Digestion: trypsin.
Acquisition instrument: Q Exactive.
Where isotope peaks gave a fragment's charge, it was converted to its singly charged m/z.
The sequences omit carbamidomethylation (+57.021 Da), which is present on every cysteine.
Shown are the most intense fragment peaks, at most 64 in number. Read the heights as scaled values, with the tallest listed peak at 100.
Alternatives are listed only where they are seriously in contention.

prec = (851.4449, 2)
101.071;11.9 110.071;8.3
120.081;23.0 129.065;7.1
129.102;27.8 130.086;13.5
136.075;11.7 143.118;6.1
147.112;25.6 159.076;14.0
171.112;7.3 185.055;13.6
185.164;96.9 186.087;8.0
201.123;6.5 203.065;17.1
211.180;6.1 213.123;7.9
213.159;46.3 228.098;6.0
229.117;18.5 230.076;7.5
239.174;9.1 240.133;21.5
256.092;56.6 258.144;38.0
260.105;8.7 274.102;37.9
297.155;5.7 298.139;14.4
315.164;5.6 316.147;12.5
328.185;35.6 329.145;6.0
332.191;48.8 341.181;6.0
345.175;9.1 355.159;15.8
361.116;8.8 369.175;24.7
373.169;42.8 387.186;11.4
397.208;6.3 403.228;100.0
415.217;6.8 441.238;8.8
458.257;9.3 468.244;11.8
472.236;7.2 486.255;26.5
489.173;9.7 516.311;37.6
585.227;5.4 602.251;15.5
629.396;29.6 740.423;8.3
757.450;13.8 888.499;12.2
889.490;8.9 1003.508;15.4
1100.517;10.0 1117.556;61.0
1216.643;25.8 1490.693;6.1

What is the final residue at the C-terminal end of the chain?
Lysine, written K.

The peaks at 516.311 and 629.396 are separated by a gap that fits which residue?
That is a gap of 113.085, so it matches leucine or isoleucine (L/I) (residue mass 113.084).

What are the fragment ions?
403.23 y4
185.16 a2
1117.56 y10
256.09 DSA-18 internal
332.19 y3
213.16 b2
373.17 DSAV internal
258.14 y2-17
274.10 DSA internal
516.31 y5
328.19 b3
629.40 y6
129.10 y1-18
486.26 b5
147.11 y1
229.12 LD internal
203.07 DS internal
298.14 LDS-18 internal
159.08 SA internal
757.45 y7
185.06 DS-18 internal
130.09 y1-17
316.15 LDS internal
888.50 y8
101.07 Q immonium
468.24 b5-18
387.19 LDSA internal
489.17 NDMQ internal
458.26 a5
361.12 NDM internal
260.11 MQ internal
740.42 y7-17
186.09 GQ internal
230.08 ND internal
171.11 AV internal
129.07 AG internal
415.22 b4
201.12 LD-28 internal
397.21 b4-18
143.12 AV-28 internal
329.15 VND internal
315.16 y3-17

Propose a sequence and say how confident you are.
VLDSAVNDMQLIAGQK (almost certain)